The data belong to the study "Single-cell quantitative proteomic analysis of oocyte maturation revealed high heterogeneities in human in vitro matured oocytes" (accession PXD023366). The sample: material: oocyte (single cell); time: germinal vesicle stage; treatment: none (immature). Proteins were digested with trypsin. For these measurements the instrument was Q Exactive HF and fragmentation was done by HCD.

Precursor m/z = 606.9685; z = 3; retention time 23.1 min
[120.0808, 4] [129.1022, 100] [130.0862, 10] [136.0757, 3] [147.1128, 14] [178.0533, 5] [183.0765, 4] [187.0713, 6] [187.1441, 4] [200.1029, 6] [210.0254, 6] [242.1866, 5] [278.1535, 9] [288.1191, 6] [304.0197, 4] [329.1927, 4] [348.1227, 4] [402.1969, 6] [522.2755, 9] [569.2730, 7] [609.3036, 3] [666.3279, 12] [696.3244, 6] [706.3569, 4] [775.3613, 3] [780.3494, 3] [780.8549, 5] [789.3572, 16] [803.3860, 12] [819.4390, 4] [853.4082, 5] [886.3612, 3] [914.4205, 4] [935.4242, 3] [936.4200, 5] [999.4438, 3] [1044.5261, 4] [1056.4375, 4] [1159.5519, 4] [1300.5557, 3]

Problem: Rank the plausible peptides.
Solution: LKGETMDLQHGSPFMK, 99%

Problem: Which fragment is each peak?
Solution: 120.0808: immonium F, 129.1022: y1-H2O+, 130.0862: y1-NH3+, 147.1128: y1+, 187.0713: int. GE, 242.1866: b2+, 278.1535: y2+, 288.1191: int. GET, 348.1227: int. TMD, 402.1969: y7++, 522.2755: y4+, 569.2730: y15+++, 609.3036: y5+, 666.3279: y6+, 696.3244: y12++, 775.3613: b7+, 780.3494: y14-H2O++, 780.8549: y14-H2O++ isotope, 789.3572: y14++, 803.3860: y7+, 853.4082: y15++, 914.4205: y8-NH3+, 1044.5261: y9+, 1159.5519: y10+